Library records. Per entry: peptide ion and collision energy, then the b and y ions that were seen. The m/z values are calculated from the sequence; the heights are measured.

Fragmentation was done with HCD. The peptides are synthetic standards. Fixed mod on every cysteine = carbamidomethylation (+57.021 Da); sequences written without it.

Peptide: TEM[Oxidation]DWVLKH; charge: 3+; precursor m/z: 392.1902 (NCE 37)
mz: 156.077 | h: 100 | ion: y1
mz: 199.132 | h: 1 | ion: y3++
mz: 231.098 | h: 5 | ion: b2
mz: 248.666 | h: 1 | ion: y4++
mz: 284.172 | h: 12 | ion: y2
mz: 341.705 | h: 2 | ion: y5++
mz: 378.133 | h: 1 | ion: b3
mz: 397.256 | h: 14 | ion: y3
mz: 399.219 | h: 1 | ion: y6++
mz: 472.737 | h: 1 | ion: y7++
mz: 493.160 | h: 3 | ion: b4
mz: 496.324 | h: 8 | ion: y4
mz: 682.404 | h: 2 | ion: y5
mz: 797.430 | h: 1 | ion: y6

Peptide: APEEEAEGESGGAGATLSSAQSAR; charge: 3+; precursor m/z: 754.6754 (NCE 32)
mz: 169.097 | h: 15 | ion: b2
mz: 175.119 | h: 17 | ion: y1
mz: 246.156 | h: 13 | ion: y2
mz: 298.140 | h: 11 | ion: b3
mz: 427.182 | h: 10 | ion: b4
mz: 461.247 | h: 15 | ion: y4
mz: 532.284 | h: 10 | ion: y5
mz: 556.225 | h: 29 | ion: b5
mz: 619.316 | h: 37 | ion: y6
mz: 706.348 | h: 100 | ion: y7
mz: 756.305 | h: 33 | ion: b7
mz: 813.326 | h: 10 | ion: b8
mz: 819.432 | h: 10 | ion: y8
mz: 942.369 | h: 8 | ion: b9
mz: 1048.538 | h: 10 | ion: y11

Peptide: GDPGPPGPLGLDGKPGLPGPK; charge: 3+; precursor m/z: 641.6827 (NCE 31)
mz: 147.113 | h: 3 | ion: y1
mz: 173.056 | h: 7 | ion: b2
mz: 244.166 | h: 7 | ion: y2
mz: 270.108 | h: 8 | ion: b3
mz: 301.187 | h: 2 | ion: y3
mz: 327.130 | h: 23 | ion: b4
mz: 333.203 | h: 26 | ion: y7++
mz: 397.250 | h: 2 | ion: y8++
mz: 398.240 | h: 31 | ion: y4
mz: 424.183 | h: 9 | ion: b5
mz: 425.761 | h: 22 | ion: y9++
mz: 483.274 | h: 5 | ion: y10++
mz: 511.324 | h: 1 | ion: y5
mz: 521.235 | h: 1 | ion: b6
mz: 539.816 | h: 1 | ion: y11++
mz: 568.327 | h: 10 | ion: y12++
mz: 568.345 | h: 10 | ion: y6
mz: 665.398 | h: 91 | ion: y7
mz: 673.396 | h: 18 | ion: y14++
mz: 701.906 | h: 20 | ion: y15++
mz: 750.433 | h: 100 | ion: y16++
mz: 763.404 | h: 1 | ion: b17++
mz: 788.394 | h: 1 | ion: b9
mz: 793.493 | h: 1 | ion: y8
mz: 798.959 | h: 85 | ion: y17++
mz: 811.930 | h: 1 | ion: b18++
mz: 827.470 | h: 60 | ion: y18++
mz: 850.515 | h: 9 | ion: y9
mz: 875.996 | h: 12 | ion: y19++
mz: 933.510 | h: 3 | ion: y20++
mz: 958.499 | h: 3 | ion: b11
mz: 965.541 | h: 8 | ion: y10
mz: 1078.625 | h: 2 | ion: y11
mz: 1135.647 | h: 4 | ion: y12
mz: 1345.784 | h: 1 | ion: y14
mz: 1402.805 | h: 1 | ion: y15
mz: 1499.858 | h: 3 | ion: y16

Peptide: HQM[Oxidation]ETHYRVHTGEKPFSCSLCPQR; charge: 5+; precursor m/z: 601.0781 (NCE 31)
mz: 175.119 | h: 12 | ion: y1
mz: 200.619 | h: 9 | ion: y3++
mz: 266.125 | h: 7 | ion: b2
mz: 280.634 | h: 7 | ion: y4++
mz: 303.178 | h: 4 | ion: y2
mz: 400.230 | h: 100 | ion: y3
mz: 445.872 | h: 4 | ion: b10+++
mz: 460.707 | h: 2 | ion: y7++
mz: 541.576 | h: 4 | ion: b13+++
mz: 556.261 | h: 10 | ion: y14+++
mz: 560.261 | h: 78 | ion: y4
mz: 584.274 | h: 4 | ion: b14+++
mz: 665.648 | h: 4 | ion: b16+++
mz: 668.304 | h: 9 | ion: b10++
mz: 673.345 | h: 23 | ion: y5
mz: 690.332 | h: 5 | ion: y11++
mz: 694.659 | h: 5 | ion: b17+++
mz: 747.339 | h: 4 | ion: b12++
mz: 748.002 | h: 5 | ion: b18+++
mz: 760.377 | h: 18 | ion: y6
mz: 777.013 | h: 18 | ion: b19+++
mz: 787.044 | h: 4 | ion: y19+++
mz: 811.860 | h: 6 | ion: b13++
mz: 814.707 | h: 11 | ion: b20+++
mz: 920.408 | h: 7 | ion: y7
mz: 1007.440 | h: 4 | ion: y8

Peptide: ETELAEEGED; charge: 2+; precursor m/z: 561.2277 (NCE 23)
mz: 134.045 | h: 100 | ion: y1
mz: 231.098 | h: 17 | ion: b2
mz: 320.109 | h: 29 | ion: y3
mz: 360.140 | h: 28 | ion: b3
mz: 449.151 | h: 65 | ion: y4
mz: 473.224 | h: 15 | ion: b4
mz: 544.261 | h: 32 | ion: b5
mz: 578.194 | h: 32 | ion: y5
mz: 649.231 | h: 34 | ion: y6
mz: 673.304 | h: 58 | ion: b6
mz: 802.346 | h: 32 | ion: b7
mz: 859.368 | h: 31 | ion: b8
mz: 988.411 | h: 32 | ion: b9

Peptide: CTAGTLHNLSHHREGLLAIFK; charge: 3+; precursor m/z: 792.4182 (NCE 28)
mz: 147.113 | h: 68 | ion: y1
mz: 262.086 | h: 34 | ion: b2
mz: 294.181 | h: 80 | ion: y2
mz: 333.123 | h: 11 | ion: b3
mz: 407.265 | h: 8 | ion: y3
mz: 704.396 | h: 12 | ion: y12++
mz: 741.335 | h: 14 | ion: b7
mz: 817.960 | h: 42 | ion: y14++
mz: 886.489 | h: 83 | ion: y15++
mz: 943.031 | h: 11 | ion: y16++
mz: 949.476 | h: 30 | ion: b17++
mz: 984.995 | h: 100 | ion: b18++
mz: 993.555 | h: 39 | ion: y17++
mz: 1022.066 | h: 81 | ion: y18++
mz: 1041.537 | h: 97 | ion: b19++
mz: 1057.584 | h: 95 | ion: y19++
mz: 1115.071 | h: 39 | ion: b20++

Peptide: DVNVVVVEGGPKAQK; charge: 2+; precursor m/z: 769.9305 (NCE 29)
mz: 147.113 | h: 7 | ion: y1
mz: 215.103 | h: 17 | ion: b2
mz: 275.171 | h: 4 | ion: y2
mz: 329.146 | h: 92 | ion: b3
mz: 346.208 | h: 9 | ion: y3
mz: 407.725 | h: 1 | ion: y8++
mz: 428.214 | h: 95 | ion: b4
mz: 457.259 | h: 2 | ion: y9++
mz: 506.793 | h: 5 | ion: y10++
mz: 527.282 | h: 48 | ion: b5
mz: 556.327 | h: 12 | ion: y11++
mz: 571.356 | h: 10 | ion: y5
mz: 605.861 | h: 6 | ion: y12++
mz: 626.351 | h: 24 | ion: b6
mz: 628.378 | h: 10 | ion: y6
mz: 662.883 | h: 20 | ion: y13++
mz: 685.399 | h: 39 | ion: y7
mz: 712.417 | h: 3 | ion: y14++
mz: 725.419 | h: 6 | ion: b7
mz: 814.442 | h: 42 | ion: y8
mz: 854.462 | h: 3 | ion: b8
mz: 913.510 | h: 70 | ion: y9
mz: 968.505 | h: 2 | ion: b10
mz: 1012.579 | h: 100 | ion: y10
mz: 1111.647 | h: 73 | ion: y11
mz: 1210.715 | h: 8 | ion: y12
mz: 1264.690 | h: 5 | ion: b13
mz: 1324.758 | h: 4 | ion: y13
mz: 1392.748 | h: 4 | ion: b14

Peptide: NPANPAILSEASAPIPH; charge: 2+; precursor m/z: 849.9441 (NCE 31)
mz: 156.077 | h: 15 | ion: y1
mz: 212.103 | h: 65 | ion: b2
mz: 253.130 | h: 100 | ion: y2
mz: 283.140 | h: 64 | ion: b3
mz: 366.214 | h: 1 | ion: y3
mz: 397.183 | h: 48 | ion: b4
mz: 463.266 | h: 26 | ion: y4
mz: 494.236 | h: 2 | ion: b5
mz: 534.303 | h: 8 | ion: y5
mz: 565.273 | h: 6 | ion: b6
mz: 603.330 | h: 1 | ion: y12++
mz: 621.336 | h: 6 | ion: y6
mz: 651.856 | h: 3 | ion: y13++
mz: 678.357 | h: 7 | ion: b7
mz: 692.373 | h: 8 | ion: y7
mz: 791.441 | h: 3 | ion: b8
mz: 792.923 | h: 2 | ion: y16++
mz: 821.415 | h: 4 | ion: y8
mz: 878.473 | h: 1 | ion: b9
mz: 908.447 | h: 13 | ion: y9
mz: 1007.516 | h: 1 | ion: b10
mz: 1021.531 | h: 15 | ion: y10
mz: 1078.553 | h: 1 | ion: b11
mz: 1134.615 | h: 7 | ion: y11
mz: 1165.585 | h: 1 | ion: b12
mz: 1205.652 | h: 3 | ion: y12
mz: 1236.622 | h: 1 | ion: b13
mz: 1302.705 | h: 36 | ion: y13
mz: 1333.675 | h: 1 | ion: b14
mz: 1416.748 | h: 8 | ion: y14
mz: 1487.785 | h: 2 | ion: y15

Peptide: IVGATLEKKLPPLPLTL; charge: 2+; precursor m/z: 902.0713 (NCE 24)
mz: 213.160 | h: 7 | ion: b2
mz: 233.150 | h: 10 | ion: y2
mz: 270.181 | h: 5 | ion: b3
mz: 341.218 | h: 5 | ion: b4
mz: 442.266 | h: 6 | ion: b5
mz: 443.286 | h: 61 | ion: y4
mz: 555.350 | h: 5 | ion: b6
mz: 624.390 | h: 2 | ion: b12++
mz: 624.900 | h: 2 | ion: y11++
mz: 653.423 | h: 4 | ion: y6
mz: 680.932 | h: 14 | ion: b13++
mz: 681.442 | h: 5 | ion: y12++
mz: 684.393 | h: 9 | ion: b7
mz: 729.458 | h: 11 | ion: b14++
mz: 731.966 | h: 10 | ion: y13++
mz: 750.476 | h: 100 | ion: y7
mz: 767.484 | h: 4 | ion: y14++
mz: 786.000 | h: 40 | ion: b15++
mz: 795.995 | h: 27 | ion: y15++
mz: 812.488 | h: 6 | ion: b8
mz: 836.524 | h: 38 | ion: b16++
mz: 845.529 | h: 14 | ion: y16++
mz: 863.560 | h: 7 | ion: y8
mz: 940.583 | h: 17 | ion: b9
mz: 991.655 | h: 15 | ion: y9
mz: 1053.667 | h: 80 | ion: b10
mz: 1119.750 | h: 17 | ion: y10
mz: 1150.719 | h: 4 | ion: b11
mz: 1248.793 | h: 11 | ion: y11
mz: 1360.856 | h: 38 | ion: b13
mz: 1361.877 | h: 24 | ion: y12
mz: 1462.924 | h: 8 | ion: y13
mz: 1590.983 | h: 3 | ion: y15

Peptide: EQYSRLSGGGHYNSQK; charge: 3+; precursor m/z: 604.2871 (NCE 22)
mz: 147.113 | h: 7 | ion: y1
mz: 258.108 | h: 24 | ion: b2
mz: 388.688 | h: 12 | ion: y6++
mz: 445.709 | h: 8 | ion: y8++
mz: 474.220 | h: 8 | ion: y9++
mz: 586.776 | h: 22 | ion: b11++
mz: 639.310 | h: 17 | ion: y5
mz: 668.307 | h: 12 | ion: b12++
mz: 695.845 | h: 14 | ion: y13++
mz: 777.376 | h: 100 | ion: y14++
mz: 777.389 | h: 100 | ion: b6
mz: 832.874 | h: 18 | ion: b15++
mz: 833.390 | h: 26 | ion: y7